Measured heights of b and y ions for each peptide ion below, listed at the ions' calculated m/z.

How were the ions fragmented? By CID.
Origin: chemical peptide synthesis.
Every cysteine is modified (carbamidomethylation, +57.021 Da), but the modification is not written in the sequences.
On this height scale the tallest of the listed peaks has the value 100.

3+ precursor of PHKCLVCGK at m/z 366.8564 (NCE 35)
```text
MZ 147.113 INT 7 = y1
MZ 182.111 INT 2 = b3++
MZ 204.134 INT 5 = y2
MZ 232.120 INT 1 = y4++
MZ 235.119 INT 26 = b2
MZ 262.126 INT 13 = b4++
MZ 288.662 INT 45 = y5++
MZ 318.668 INT 17 = b5++
MZ 432.725 INT 28 = y7++
MZ 448.217 INT 8 = b7++
MZ 463.233 INT 51 = y4
MZ 476.728 INT 16 = b8++
MZ 501.255 INT 100 = y8++
MZ 523.245 INT 2 = b4
MZ 576.317 INT 11 = y5
MZ 636.329 INT 3 = b5
MZ 735.397 INT 2 = b6
MZ 736.348 INT 11 = y6
```

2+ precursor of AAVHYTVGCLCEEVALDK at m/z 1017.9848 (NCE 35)
```text
MZ 375.224 INT 5 = y3
MZ 379.209 INT 13 = b4
MZ 446.261 INT 19 = y4
MZ 480.224 INT 2 = b9++
MZ 542.272 INT 28 = b5
MZ 545.329 INT 11 = y5
MZ 616.781 INT 5 = b11++
MZ 618.784 INT 3 = y10++
MZ 643.320 INT 24 = b6
MZ 647.294 INT 2 = y11++
MZ 674.372 INT 12 = y6
MZ 681.302 INT 5 = b12++
MZ 696.828 INT 11 = y12++
MZ 742.388 INT 31 = b7
MZ 745.824 INT 2 = b13++
MZ 747.352 INT 2 = y13++
MZ 795.358 INT 9 = b14++
MZ 799.410 INT 16 = b8
MZ 803.415 INT 30 = y7
MZ 828.884 INT 9 = y14++
MZ 830.877 INT 11 = b15++
MZ 887.419 INT 19 = b16++
MZ 897.413 INT 65 = y15++
MZ 944.932 INT 6 = b17++
MZ 946.948 INT 19 = y16++
MZ 959.440 INT 14 = b9
MZ 963.445 INT 25 = y8
MZ 982.466 INT 28 = y17++
MZ 1072.524 INT 14 = b10
MZ 1076.529 INT 13 = y9
MZ 1232.555 INT 10 = b11
MZ 1236.560 INT 21 = y10
MZ 1293.581 INT 100 = y11
MZ 1361.598 INT 7 = b12
MZ 1392.650 INT 23 = y12
MZ 1490.640 INT 13 = b13
MZ 1493.697 INT 60 = y13
MZ 1589.709 INT 14 = b14
MZ 1656.761 INT 37 = y14
MZ 1660.746 INT 11 = b15
MZ 1773.830 INT 9 = b16
MZ 1793.820 INT 2 = y15
MZ 1888.857 INT 3 = b17
```

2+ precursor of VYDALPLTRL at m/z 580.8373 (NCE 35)
```text
MZ 263.139 INT 5 = b2
MZ 288.203 INT 2 = y2
MZ 300.197 INT 2 = y5++
MZ 378.166 INT 7 = b3
MZ 389.251 INT 3 = y3
MZ 449.203 INT 11 = b4
MZ 449.771 INT 6 = y8++
MZ 502.335 INT 2 = y4
MZ 515.290 INT 28 = b9++
MZ 531.303 INT 2 = y9++
MZ 562.287 INT 70 = b5
MZ 599.388 INT 100 = y5
MZ 712.472 INT 10 = y6
MZ 772.424 INT 2 = b7
MZ 783.509 INT 4 = y7
MZ 873.472 INT 1 = b8
MZ 898.536 INT 18 = y8
```

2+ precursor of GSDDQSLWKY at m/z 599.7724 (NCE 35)
```text
MZ 182.081 INT 18 = y1
MZ 260.088 INT 2 = b3
MZ 310.176 INT 81 = y2
MZ 375.115 INT 9 = b4
MZ 496.255 INT 57 = y3
MZ 503.173 INT 20 = b5
MZ 509.235 INT 21 = b9++
MZ 527.746 INT 8 = y8++
MZ 571.262 INT 2 = y9++
MZ 590.205 INT 7 = b6
MZ 609.340 INT 9 = y4
MZ 696.372 INT 23 = y5
MZ 703.289 INT 29 = b7
MZ 824.430 INT 10 = y6
MZ 889.369 INT 100 = b8
MZ 939.457 INT 7 = y7
MZ 1017.464 INT 65 = b9
MZ 1054.484 INT 8 = y8
```

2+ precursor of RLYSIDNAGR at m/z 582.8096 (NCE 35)
```text
MZ 175.119 INT 2 = y1
MZ 232.140 INT 1 = y2
MZ 270.192 INT 2 = b2
MZ 303.178 INT 2 = y3
MZ 323.169 INT 2 = y6++
MZ 366.685 INT 1 = y7++
MZ 417.220 INT 84 = y4
MZ 433.256 INT 3 = b3
MZ 448.217 INT 2 = y8++
MZ 467.243 INT 4 = b8++
MZ 495.754 INT 1 = b9++
MZ 504.759 INT 6 = y9++
MZ 520.288 INT 4 = b4
MZ 532.247 INT 6 = y5
MZ 633.372 INT 6 = b5
MZ 645.331 INT 4 = y6
MZ 732.363 INT 9 = y7
MZ 748.399 INT 100 = b6
MZ 862.442 INT 6 = b7
MZ 895.427 INT 11 = y8
MZ 933.479 INT 6 = b8
MZ 990.500 INT 11 = b9
MZ 1008.511 INT 19 = y9
```

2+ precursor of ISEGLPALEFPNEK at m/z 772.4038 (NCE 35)
```text
MZ 387.187 INT 6 = b4
MZ 487.251 INT 8 = y4
MZ 500.271 INT 16 = b5
MZ 522.772 INT 3 = y9++
MZ 634.320 INT 14 = y5
MZ 668.361 INT 2 = b7
MZ 672.346 INT 5 = y12++
MZ 715.862 INT 3 = y13++
MZ 763.362 INT 9 = y6
MZ 781.445 INT 1 = b8
MZ 876.446 INT 4 = y7
MZ 910.488 INT 8 = b9
MZ 947.483 INT 2 = y8
MZ 1044.536 INT 100 = y9
MZ 1057.556 INT 5 = b10
MZ 1157.620 INT 2 = y10
MZ 1214.642 INT 5 = y11
```

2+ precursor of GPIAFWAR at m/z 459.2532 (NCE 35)
```text
MZ 155.081 INT 14 = b2
MZ 175.119 INT 4 = y1
MZ 246.156 INT 8 = y2
MZ 268.166 INT 21 = b3
MZ 339.203 INT 29 = b4
MZ 382.216 INT 8 = y6++
MZ 430.742 INT 7 = y7++
MZ 432.235 INT 41 = y3
MZ 486.271 INT 21 = b5
MZ 579.304 INT 93 = y4
MZ 650.341 INT 100 = y5
MZ 672.350 INT 7 = b6
MZ 743.388 INT 6 = b7
MZ 763.425 INT 22 = y6
```

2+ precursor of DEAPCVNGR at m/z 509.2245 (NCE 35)
```text
MZ 232.140 INT 3 = y2
MZ 245.077 INT 47 = b2
MZ 316.114 INT 46 = b3
MZ 346.183 INT 10 = y3
MZ 351.671 INT 91 = y6++
MZ 387.190 INT 53 = y7++
MZ 413.167 INT 2 = b4
MZ 445.252 INT 4 = y4
MZ 451.711 INT 2 = y8++
MZ 573.197 INT 1 = b5
MZ 605.282 INT 3 = y5
MZ 672.266 INT 6 = b6
MZ 702.335 INT 100 = y6
MZ 773.372 INT 23 = y7
MZ 786.309 INT 3 = b7
```

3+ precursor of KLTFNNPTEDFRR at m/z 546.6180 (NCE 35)
```text
MZ 175.119 INT 1 = y1
MZ 239.648 INT 10 = y3++
MZ 242.186 INT 2 = b2
MZ 297.161 INT 2 = y4++
MZ 460.733 INT 3 = y7++
MZ 478.288 INT 3 = y3
MZ 517.754 INT 2 = y8++
MZ 574.776 INT 7 = y9++
MZ 593.315 INT 1 = y4
MZ 648.310 INT 9 = y10++
MZ 698.834 INT 65 = y11++
MZ 732.367 INT 1 = b12++
MZ 755.376 INT 100 = y12++
MZ 1160.558 INT 2 = b10
```

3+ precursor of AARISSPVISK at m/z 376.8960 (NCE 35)
```text
MZ 147.113 INT 2 = y1
MZ 234.145 INT 4 = y2
MZ 250.153 INT 5 = b5++
MZ 272.179 INT 100 = y5++
MZ 293.669 INT 22 = b6++
MZ 315.695 INT 11 = y6++
MZ 342.195 INT 24 = b7++
MZ 347.229 INT 31 = y3
MZ 359.211 INT 4 = y7++
MZ 391.730 INT 11 = b8++
MZ 412.267 INT 2 = b4
MZ 446.297 INT 11 = y4
MZ 448.272 INT 2 = b9++
MZ 491.788 INT 2 = b10++
MZ 493.803 INT 10 = y9++
MZ 499.299 INT 8 = b5
MZ 529.322 INT 6 = y10++
MZ 543.350 INT 40 = y5
MZ 586.331 INT 41 = b6
MZ 630.382 INT 5 = y6
MZ 782.452 INT 1 = b8
```

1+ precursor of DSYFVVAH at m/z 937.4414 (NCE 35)
```text
MZ 326.182 INT 33 = y3
MZ 366.130 INT 12 = b3
MZ 425.251 INT 41 = y4
MZ 513.198 INT 36 = b4
MZ 572.319 INT 21 = y5
MZ 612.266 INT 92 = b5
MZ 711.335 INT 100 = b6
MZ 735.382 INT 23 = y6
MZ 782.372 INT 94 = b7
MZ 822.414 INT 75 = y7
```

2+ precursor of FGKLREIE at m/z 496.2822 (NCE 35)
```text
MZ 148.060 INT 4 = y1
MZ 205.097 INT 4 = b2
MZ 261.145 INT 3 = y2
MZ 301.692 INT 1 = b5++
MZ 333.192 INT 3 = b3
MZ 366.214 INT 12 = b6++
MZ 394.237 INT 35 = y6++
MZ 422.756 INT 100 = b7++
MZ 446.276 INT 7 = b4
MZ 546.288 INT 17 = y4
MZ 602.377 INT 4 = b5
MZ 659.372 INT 38 = y5
MZ 731.420 INT 9 = b6
MZ 787.467 INT 6 = y6
MZ 844.504 INT 21 = b7
```

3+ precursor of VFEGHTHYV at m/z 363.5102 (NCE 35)
```text
MZ 247.144 INT 7 = b2
MZ 281.150 INT 4 = y2
MZ 285.637 INT 2 = b5++
MZ 328.661 INT 2 = y5++
MZ 336.161 INT 5 = b6++
MZ 357.172 INT 12 = y6++
MZ 404.690 INT 6 = b7++
MZ 421.693 INT 42 = y7++
MZ 486.222 INT 20 = b8++
MZ 495.227 INT 100 = y8++
MZ 519.256 INT 1 = y4
MZ 713.337 INT 1 = y6
```

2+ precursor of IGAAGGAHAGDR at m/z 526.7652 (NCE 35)
```text
MZ 171.113 INT 8 = b2
MZ 175.119 INT 15 = y1
MZ 242.150 INT 16 = b3
MZ 290.146 INT 3 = y2
MZ 313.187 INT 9 = b4
MZ 313.654 INT 1 = y6++
MZ 342.165 INT 13 = y7++
MZ 347.167 INT 14 = y3
MZ 370.208 INT 14 = b5
MZ 382.196 INT 5 = b10++
MZ 406.194 INT 53 = y9++
MZ 418.204 INT 26 = y4
MZ 427.230 INT 9 = b6
MZ 439.709 INT 10 = b11++
MZ 441.712 INT 52 = y10++
MZ 470.223 INT 100 = y11++
MZ 498.267 INT 10 = b7
MZ 555.263 INT 33 = y5
MZ 626.300 INT 15 = y6
MZ 635.326 INT 14 = b8
MZ 683.322 INT 32 = y7
MZ 706.363 INT 11 = b9
MZ 740.343 INT 70 = y8
MZ 763.385 INT 2 = b10
MZ 811.381 INT 13 = y9
MZ 878.411 INT 25 = b11
MZ 882.418 INT 6 = y10
MZ 939.439 INT 5 = y11
```